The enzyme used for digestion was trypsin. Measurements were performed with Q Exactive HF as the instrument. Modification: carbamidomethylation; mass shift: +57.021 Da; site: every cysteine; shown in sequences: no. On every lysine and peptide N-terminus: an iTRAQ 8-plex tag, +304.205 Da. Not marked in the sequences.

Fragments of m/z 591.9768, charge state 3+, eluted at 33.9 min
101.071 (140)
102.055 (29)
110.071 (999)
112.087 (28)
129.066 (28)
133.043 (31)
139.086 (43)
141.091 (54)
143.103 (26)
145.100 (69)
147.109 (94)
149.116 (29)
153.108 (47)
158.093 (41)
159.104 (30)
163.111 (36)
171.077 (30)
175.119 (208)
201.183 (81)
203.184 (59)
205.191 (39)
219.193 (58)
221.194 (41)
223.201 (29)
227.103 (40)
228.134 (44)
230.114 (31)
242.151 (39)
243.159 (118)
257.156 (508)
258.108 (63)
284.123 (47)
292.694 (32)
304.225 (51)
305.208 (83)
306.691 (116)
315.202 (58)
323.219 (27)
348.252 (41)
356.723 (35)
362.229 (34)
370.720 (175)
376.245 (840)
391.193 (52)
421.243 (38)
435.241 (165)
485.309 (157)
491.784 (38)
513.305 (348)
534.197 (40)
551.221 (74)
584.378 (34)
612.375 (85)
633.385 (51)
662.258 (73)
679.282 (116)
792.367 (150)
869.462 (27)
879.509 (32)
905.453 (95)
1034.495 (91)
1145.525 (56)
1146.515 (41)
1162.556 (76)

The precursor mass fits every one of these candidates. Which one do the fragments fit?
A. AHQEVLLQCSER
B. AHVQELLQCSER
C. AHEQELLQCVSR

Candidate B: AHVQELLQCSER.

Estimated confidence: 99%
Annotation: {"101.07": "imm Q", "102.06": "imm E", "110.07": "imm H", "112.09": "imm R-NH3", "133.04": "imm C(cam)", "158.09": "y1-NH3", "175.12": "y1", "228.13": "internal-VQ", "230.11": "internal-QE-CO", "242.15": "internal-LQ", "257.16": "b2^2+", "258.11": "internal-QE", "306.69": "b3^2+", "348.25": "a1", "370.72": "b4^2+", "376.25": "b1", "391.19": "y3", "435.24": "b5^2+", "485.31": "a2", "491.78": "b6^2+", "513.31": "b2", "534.20": "y4-NH3", "551.22": "y4", "584.38": "a3", "612.38": "b3", "662.26": "y5-NH3", "679.28": "y5", "792.37": "y6", "869.46": "b5", "905.45": "y7", "1034.50": "y8", "1145.53": "y9-NH3", "1162.56": "y9"}